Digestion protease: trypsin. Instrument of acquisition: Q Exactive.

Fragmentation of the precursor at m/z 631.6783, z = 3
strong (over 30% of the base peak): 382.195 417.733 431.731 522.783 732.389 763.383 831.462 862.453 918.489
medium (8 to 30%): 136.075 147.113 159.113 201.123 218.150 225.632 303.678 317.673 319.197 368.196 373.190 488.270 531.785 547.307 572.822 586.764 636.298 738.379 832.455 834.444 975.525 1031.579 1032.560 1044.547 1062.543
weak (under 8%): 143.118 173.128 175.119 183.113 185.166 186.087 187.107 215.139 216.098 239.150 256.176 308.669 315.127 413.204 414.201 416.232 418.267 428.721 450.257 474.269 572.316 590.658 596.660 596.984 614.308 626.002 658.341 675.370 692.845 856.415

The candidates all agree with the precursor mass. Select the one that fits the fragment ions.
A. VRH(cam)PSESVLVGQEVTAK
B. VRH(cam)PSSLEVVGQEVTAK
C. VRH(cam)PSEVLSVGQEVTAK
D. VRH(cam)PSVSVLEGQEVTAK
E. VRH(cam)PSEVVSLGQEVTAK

Candidate C. Matches among the b and y ions: 17 for A, 17 for B, 23 for C, 12 for D and 17 for E.

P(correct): 0.90
Peak labels: 147.113 y1, 159.113 internal SV-CO, 186.087 internal GQ, 187.107 internal SV, 201.123 y2-NH3, 218.150 y2, 225.632 b3++, 239.150 b2-NH3, 256.176 b2, 308.669 b5-H2O++, 315.127 internal GQE, 317.673 b5++, 319.197 y3, 373.190 b6-H2O++, 382.195 b6++, 413.204 internal PSEV, 416.232 y8++, 418.267 y4, 431.731 b7++, 450.257 b3, 488.270 b8++, 522.783 b9-H2O++, 531.785 b9++, 547.307 b4, 572.316 b10-H2O++, 626.002 p-NH3+++, 658.341 y6-NH3, 675.370 y6, 732.389 y7, 738.379 b13++, 763.383 b6, 831.462 y8, 862.453 b7, 918.489 y9, 975.525 b8, 1031.579 y10, 1044.547 b9-H2O